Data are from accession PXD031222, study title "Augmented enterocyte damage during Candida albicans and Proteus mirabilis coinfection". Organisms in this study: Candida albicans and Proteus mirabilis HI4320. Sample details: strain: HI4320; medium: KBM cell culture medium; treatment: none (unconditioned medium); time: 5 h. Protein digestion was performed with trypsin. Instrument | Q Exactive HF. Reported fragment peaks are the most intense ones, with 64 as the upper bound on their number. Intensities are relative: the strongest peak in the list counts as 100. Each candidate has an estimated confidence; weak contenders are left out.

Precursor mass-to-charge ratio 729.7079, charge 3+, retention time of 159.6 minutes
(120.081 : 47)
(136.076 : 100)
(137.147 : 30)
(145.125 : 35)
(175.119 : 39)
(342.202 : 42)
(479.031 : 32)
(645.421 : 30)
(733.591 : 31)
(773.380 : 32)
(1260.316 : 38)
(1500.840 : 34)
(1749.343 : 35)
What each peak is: {"175.119": "y1 +R", "773.380": "y6", "342.202": "b3 +LDL", "120.081": "immonium F", "136.076": "immonium Y"}
Peptide call: LDLLFSAASAYVYNNQIER - toss-up, 60%
Measured neutral mass: 2186.102 Da